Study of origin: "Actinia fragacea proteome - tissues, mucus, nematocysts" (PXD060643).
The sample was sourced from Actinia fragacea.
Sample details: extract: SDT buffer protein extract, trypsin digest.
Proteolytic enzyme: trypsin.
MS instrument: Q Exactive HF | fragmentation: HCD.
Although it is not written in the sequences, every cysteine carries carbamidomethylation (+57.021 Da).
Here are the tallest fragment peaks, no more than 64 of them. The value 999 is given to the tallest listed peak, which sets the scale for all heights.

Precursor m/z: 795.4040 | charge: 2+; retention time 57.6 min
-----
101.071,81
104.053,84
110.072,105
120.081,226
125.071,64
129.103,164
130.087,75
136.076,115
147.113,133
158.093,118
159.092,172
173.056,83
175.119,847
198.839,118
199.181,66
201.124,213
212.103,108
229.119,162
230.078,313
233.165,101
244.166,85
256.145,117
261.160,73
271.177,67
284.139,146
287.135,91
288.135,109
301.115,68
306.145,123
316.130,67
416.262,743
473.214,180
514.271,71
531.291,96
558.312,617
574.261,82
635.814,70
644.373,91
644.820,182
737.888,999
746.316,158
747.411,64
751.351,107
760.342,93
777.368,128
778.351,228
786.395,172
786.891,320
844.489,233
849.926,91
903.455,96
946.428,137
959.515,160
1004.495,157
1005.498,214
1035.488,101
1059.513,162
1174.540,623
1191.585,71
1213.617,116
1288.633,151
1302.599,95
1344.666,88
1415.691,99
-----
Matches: {"DLMDRDSIIDQLR": "firm, 99%"}
Modifications: none | Elemental formula: C65H112N20O24S | Error: +3.5 ppm | Intensity explained: 57% | Backbone bonds with an ion: 10 of 12 | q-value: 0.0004
Matched peaks: 175.119: y1; 416.262: y3; 531.291: y4; 644.373: y5; 844.489: y7; 959.515: y8; 558.312: y9 2+; 737.888: y12 2+; 229.119: b2; 746.316: b6; 946.428: b8; 1059.513: b9; 1174.540: b10; 1302.599: b11; 1415.691: b12; 158.093: y1-NH3; 271.177: y2-NH3; 1213.617: y10-NH3; 1344.666: y11-NH3; 201.124: a2; 786.395: parent-H2O 2+; 786.891: parent-NH3 2+; 101.071: Imm-Q; 104.053: Imm-M